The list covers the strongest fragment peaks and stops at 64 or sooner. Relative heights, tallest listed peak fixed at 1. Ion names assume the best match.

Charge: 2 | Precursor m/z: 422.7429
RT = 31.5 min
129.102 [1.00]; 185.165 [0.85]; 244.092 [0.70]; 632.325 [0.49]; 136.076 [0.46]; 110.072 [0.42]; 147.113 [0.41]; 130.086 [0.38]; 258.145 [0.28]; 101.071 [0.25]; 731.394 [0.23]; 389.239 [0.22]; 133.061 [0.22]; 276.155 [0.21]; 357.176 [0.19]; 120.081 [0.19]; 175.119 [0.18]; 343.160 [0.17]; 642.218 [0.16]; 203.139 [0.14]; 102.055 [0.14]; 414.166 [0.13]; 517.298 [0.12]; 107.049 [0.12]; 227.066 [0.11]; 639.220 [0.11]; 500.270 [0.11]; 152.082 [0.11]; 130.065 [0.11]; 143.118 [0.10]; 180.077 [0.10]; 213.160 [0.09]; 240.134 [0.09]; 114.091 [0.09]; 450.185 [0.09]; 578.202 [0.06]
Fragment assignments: 129.102 y1-H2O, 185.165 a2, 632.325 y5, 147.113 y1, 130.086 y1-NH3, 258.145 y2-H2O, 101.071 imm Q, 731.394 y6, 389.239 y3, 276.155 y2, 357.176 internal DQL, 343.160 internal VDQ, 102.055 imm E, 517.298 y4, 500.270 y4-NH3, 213.160 b2
Candidate: LVDQLEK (prob. 0.99)
Modified residues: none
Molecular formula: C37H65N9O13
Calculated mass: 843.4702 Da
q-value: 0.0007
Protein match: Serpin family D member 1 (SERPIND1, F7BM31)
Protein positions: 23-29
Cleavage: one end was not made by the enzyme

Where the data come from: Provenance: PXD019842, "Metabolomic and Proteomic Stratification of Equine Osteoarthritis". Biological source: Equus caballus. Conditions of this sample: material: synovial fluid; extract: ProteoMiner depleted. Enzyme: trypsin. Source instrument: Q Exactive.